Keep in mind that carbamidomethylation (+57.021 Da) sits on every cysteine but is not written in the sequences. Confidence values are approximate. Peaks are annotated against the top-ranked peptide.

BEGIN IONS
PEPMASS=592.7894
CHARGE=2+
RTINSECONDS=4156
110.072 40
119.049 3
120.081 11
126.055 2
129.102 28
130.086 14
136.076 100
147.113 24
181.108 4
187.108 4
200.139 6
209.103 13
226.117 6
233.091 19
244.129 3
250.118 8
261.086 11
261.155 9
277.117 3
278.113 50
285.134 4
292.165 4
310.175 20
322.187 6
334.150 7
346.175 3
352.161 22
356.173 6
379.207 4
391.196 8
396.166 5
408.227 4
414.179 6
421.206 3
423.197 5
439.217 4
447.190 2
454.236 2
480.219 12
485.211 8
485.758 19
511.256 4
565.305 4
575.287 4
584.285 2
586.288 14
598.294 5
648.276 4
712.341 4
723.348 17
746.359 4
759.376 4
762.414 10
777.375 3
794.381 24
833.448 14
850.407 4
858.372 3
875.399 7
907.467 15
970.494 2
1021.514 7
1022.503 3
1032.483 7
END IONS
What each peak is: Imm-H = 110.072 | Imm-F = 120.081 | y1-H2O = 129.102 | y1-NH3 = 130.086 | Imm-Y = 136.076 | y1 = 147.113 | int. AH-CO = 181.108 | int. AH = 209.103 | a2 = 250.118 | b2-NH3 = 261.086 | int. FE = 277.117 | b2 = 278.113 | y4-NH3^2 = 285.134 | y2-H2O = 292.165 | y2 = 310.175 | int. IAH = 322.187 | int. AHF = 356.173 | b3 = 391.196 | int. HFE-H2O = 396.166 | int. HFE = 414.179 | y3-H2O = 421.206 | y3 = 439.217 | y7^2 = 454.236 | int. AHFE = 485.211 | y8^2 = 511.256 | y4 = 586.288 | y5 = 723.348 | b6 = 746.359 | y6 = 794.381 | b7-NH3 = 858.372 | b7 = 875.399 | y7 = 907.467 | y8 = 1021.514
Putative IDs:
1. YNIAHFEYK (prob. 0.99)
Molecular formula: C57H77N13O15
Monoisotopic mass: 1183.5662 Da
Mass error: -1.7 ppm
Share of listed intensity explained: 71%
Backbone bonds with an ion: 8 of 8
Neutral mass: 1183.564 Da
Residues whose order the peaks leave open: none
Probably co-isolated: DVHAGLPSFNK/2 at m/z 592.81, with y2 = 261.155 | b3 = 352.161 | b4 = 423.197 | b5 = 480.219 | y7 = 762.414 | y8 = 833.448

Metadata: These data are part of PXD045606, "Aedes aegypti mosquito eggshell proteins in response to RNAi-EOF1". The sample analysed here came from Aedes aegypti aegypti. Aedes aegypti females were injected with dsRNA against eggshell organizing factor 1 (EOF1) or a firefly luciferase control, then blood fed. Eggshells from mature follicles were isolated and their proteins compared by proteomics to find proteins changed by EOF1 knockdown. Experimental condition: material: eggshell from mature ovarian follicles; extract: 6 M guanidine hydrochloride extraction, gel band; time: 4 days after blood meal. Proteolysis: trypsin. Instrument of acquisition: Q Exactive Plus.